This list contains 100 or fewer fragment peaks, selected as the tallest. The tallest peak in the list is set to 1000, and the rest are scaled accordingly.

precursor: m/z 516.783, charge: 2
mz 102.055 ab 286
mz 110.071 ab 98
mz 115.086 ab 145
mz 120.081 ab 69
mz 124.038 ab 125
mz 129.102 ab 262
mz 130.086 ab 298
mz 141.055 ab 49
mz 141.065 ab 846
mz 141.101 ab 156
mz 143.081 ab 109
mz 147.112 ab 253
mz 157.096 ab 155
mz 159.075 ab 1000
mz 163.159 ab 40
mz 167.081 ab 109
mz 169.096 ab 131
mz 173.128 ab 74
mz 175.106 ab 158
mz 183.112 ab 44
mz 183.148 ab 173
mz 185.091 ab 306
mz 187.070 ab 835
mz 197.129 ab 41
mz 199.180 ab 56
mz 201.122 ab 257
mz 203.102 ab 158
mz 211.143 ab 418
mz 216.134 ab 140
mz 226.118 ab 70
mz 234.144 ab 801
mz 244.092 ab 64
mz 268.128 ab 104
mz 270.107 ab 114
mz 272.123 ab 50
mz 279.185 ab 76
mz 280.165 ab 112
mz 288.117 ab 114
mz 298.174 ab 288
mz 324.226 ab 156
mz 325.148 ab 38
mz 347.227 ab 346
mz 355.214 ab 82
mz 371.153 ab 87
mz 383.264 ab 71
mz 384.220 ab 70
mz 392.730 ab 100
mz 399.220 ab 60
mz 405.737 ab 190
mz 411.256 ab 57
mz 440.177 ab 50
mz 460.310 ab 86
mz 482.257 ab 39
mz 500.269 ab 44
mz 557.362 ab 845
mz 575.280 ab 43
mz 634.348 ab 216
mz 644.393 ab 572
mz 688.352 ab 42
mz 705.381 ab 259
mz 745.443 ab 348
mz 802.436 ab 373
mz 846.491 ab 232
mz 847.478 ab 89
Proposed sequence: GETTSPLISK
Estimated confidence: very high, 99%
Other possibilities: none found
PTMs: none | Formula: C44H77N11O17 | Monoisotopic mass: 1031.5499 Da | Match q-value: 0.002 | Observed mass: 1031.551 Da
Annotated peaks: E immonium (102.06), y1-H2O (129.10), y1-NH3 (130.09), y1 (147.11), int. SP-CO (157.10), a2 (159.08), int. SP-H2O (167.08), int. IS-CO (173.13), int. TT-CO (175.11), int. IS-H2O (183.11), int. PL-CO (183.15), int. SP (185.09), b2 (187.07), int. IS (201.12), int. TT (203.10), int. PL (211.14), y2-H2O (216.13), y2 (234.14), b3-H2O (270.11), y5++ (279.19), int. SPL-H2O (280.17), b3 (288.12), int. SPL (298.17), int. PLI (324.23), y3 (347.23), b4-H2O (371.15), int. TSPL (399.22), int. SPLI (411.26), y4 (460.31), y5 (557.36), y6 (644.39), y7 (745.44), y8 (846.49)

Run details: The protease here was trypsin. Instrument of acquisition: Q Exactive. Note that fragments of known charge are reported as if singly charged.